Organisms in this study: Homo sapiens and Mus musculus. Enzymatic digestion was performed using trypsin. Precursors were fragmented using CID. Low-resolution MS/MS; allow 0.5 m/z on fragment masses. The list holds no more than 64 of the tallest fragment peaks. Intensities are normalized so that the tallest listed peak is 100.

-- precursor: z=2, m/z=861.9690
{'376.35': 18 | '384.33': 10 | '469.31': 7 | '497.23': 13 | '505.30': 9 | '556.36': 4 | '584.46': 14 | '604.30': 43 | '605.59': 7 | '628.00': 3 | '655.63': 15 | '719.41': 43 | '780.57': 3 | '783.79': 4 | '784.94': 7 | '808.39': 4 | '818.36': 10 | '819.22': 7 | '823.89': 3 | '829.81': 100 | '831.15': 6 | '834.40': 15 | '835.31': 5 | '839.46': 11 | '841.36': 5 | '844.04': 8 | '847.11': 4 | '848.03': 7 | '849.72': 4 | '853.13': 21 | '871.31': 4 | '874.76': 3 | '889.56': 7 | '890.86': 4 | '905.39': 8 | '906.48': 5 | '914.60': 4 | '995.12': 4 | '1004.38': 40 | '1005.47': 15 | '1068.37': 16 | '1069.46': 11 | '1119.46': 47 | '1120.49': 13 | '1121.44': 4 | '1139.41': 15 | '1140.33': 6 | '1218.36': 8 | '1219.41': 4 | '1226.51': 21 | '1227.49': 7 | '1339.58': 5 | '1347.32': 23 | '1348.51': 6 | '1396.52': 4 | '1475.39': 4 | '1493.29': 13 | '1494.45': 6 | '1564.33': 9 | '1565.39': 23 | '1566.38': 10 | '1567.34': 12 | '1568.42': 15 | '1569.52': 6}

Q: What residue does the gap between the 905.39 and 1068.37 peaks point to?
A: The gap is 162.98, which matches tyrosine (Y), residue mass 163.06.

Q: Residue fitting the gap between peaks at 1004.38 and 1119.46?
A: Here the gap is 115.08, a match for aspartate (D) with its residue mass of 115.03.

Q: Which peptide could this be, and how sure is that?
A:
1) (+229.16)-PGLSAYADDVEK(+229.16)	near certain

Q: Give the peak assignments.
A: 1119.46 [b9], 604.30 [y3], 719.41 [y4], 1004.38 [b8], 853.13 [precursor-18^2], 1226.51 [y9], 376.35 [y1], 1068.37 [y7], 1139.41 [y8], 1005.47 [b8+i], 834.40 [y5], 584.46 [b4], 497.23 [b3], 1120.49 [b9+i], 1069.46 [y7+i], 818.36 [b6], 384.33 [b2], 505.30 [y2], 1218.36 [b10], 905.39 [y6], 469.31 [a3], 889.56 [b7], 1227.49 [y9+i], 1140.33 [y8+i], 906.48 [y6+i], 835.31 [y5+i], 1339.58 [y10], 1396.52 [y11], 871.31 [b7-18], 1219.41 [b10+i], 556.36 [a4]

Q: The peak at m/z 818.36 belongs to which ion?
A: m/z 818.36 is b6: the first 6 residues (PGLSAY), charge 1+.

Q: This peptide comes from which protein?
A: Ectonucleoside triphosphate diphosphohydrolase 6 (ENTPD6, O75354, Homo sapiens), residues 140 to 151 (other genes whose proteins hold it: 1).

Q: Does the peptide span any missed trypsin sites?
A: The peptide contains none.